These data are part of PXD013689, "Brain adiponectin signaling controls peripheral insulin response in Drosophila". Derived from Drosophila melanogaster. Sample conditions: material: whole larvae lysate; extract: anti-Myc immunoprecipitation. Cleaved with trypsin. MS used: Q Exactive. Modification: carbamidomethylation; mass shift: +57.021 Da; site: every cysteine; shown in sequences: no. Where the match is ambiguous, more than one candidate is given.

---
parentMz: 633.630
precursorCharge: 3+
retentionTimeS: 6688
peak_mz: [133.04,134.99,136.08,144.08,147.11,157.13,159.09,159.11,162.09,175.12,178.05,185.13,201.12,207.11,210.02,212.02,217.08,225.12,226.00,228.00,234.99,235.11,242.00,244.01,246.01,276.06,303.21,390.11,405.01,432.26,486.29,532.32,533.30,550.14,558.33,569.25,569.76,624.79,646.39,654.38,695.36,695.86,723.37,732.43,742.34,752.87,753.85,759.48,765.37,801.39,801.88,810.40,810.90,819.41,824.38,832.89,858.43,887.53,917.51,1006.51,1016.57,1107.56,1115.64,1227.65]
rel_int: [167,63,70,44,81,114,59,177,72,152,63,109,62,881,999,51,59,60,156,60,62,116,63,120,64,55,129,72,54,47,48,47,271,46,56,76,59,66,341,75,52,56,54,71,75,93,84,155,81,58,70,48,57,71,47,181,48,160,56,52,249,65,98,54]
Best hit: SFCDNCVEQIITEKR 0.99
PTMs: only the fixed ones
Formula: C78H127N23O28S2
Monoisotopic mass: 1897.8662 Da
Cleavages seen: 12 of 14
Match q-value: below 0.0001
Order taken from the database: S1-F2, N5-C6
Assigned peaks: a2 (207.11), y5 (646.39), y4 (533.30), y8 (1016.57), y13²⁺ (832.89), imm(C(cam)) (133.04), y7 (887.53), y6 (759.48), y1 (175.12), y2 (303.21), b2 (235.11), y9 (1115.64), y12²⁺ (752.87), int CDN (390.11), y9²⁺ (558.33), y11²⁺ iso1 (695.86), int CD (276.06), y11²⁺ (695.36), y3 (432.26), y13-NH3²⁺ (824.38), int CDNC (550.14)